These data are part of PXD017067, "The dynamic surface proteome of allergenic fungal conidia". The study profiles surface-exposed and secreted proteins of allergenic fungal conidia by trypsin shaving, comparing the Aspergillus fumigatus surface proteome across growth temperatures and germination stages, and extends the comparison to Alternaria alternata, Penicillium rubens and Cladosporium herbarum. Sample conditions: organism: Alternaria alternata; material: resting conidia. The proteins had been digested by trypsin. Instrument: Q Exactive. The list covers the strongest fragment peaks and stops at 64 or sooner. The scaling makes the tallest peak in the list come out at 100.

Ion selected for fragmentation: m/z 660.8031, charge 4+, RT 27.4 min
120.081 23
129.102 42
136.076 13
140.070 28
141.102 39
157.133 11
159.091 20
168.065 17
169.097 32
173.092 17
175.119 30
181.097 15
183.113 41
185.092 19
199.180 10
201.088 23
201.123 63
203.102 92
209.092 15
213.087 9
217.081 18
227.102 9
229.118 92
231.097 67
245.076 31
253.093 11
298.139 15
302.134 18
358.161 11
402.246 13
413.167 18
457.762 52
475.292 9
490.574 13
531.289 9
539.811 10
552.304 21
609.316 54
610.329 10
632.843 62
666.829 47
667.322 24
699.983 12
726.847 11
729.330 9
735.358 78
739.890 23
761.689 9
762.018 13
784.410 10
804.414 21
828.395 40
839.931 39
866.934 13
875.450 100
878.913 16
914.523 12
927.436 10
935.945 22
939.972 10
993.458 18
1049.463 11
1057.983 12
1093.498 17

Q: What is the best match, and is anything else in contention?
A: LDEPAEDNTWHDTSDLNRENLR 99%

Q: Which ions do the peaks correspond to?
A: {"b2": 229.12, "y12 2+": 735.36, "a2": 201.12, "y10 2+": 609.32, "y7 2+": 457.76, "y11 2+": 666.83, "y13 2+": 828.40, "int PA-CO": 141.10, "int PA": 169.10, "int DE": 245.08, "y1": 175.12, "int AE": 201.09, "y15 2+": 935.95, "Imm-W": 159.09, "int DT": 217.08, "y16 2+": 993.46, "int DEPA": 413.17, "int AE-CO": 173.09, "y18 2+": 1093.50, "int EP-H2O": 209.09, "int EPA": 298.14, "y3": 402.25, "y12 3+": 490.57, "y19 3+ isotope": 762.02, "y17 2+": 1057.98, "y7": 914.52, "int HD": 253.09, "y17-NH3 2+": 1049.46, "b3": 358.16, "y12-NH3 2+": 726.85, "y6-NH3": 784.41, "y15-NH3 2+": 927.44, "y4": 531.29, "int EP": 227.10, "y18 3+": 729.33, "y19 3+": 761.69}

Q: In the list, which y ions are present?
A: y1, y3, y4, y7, y10, y11, y12, y13, y15, y16, y17, y18 and y19.

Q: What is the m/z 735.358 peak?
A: Peak at m/z 735.358, assigned y12 2+: the last 12 residues (HDTSDLNRENLR), charge 2+.

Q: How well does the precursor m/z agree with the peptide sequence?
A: Calculation gives m/z 660.8035, hence an error of -0.6 ppm.

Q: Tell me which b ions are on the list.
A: b2 and b3.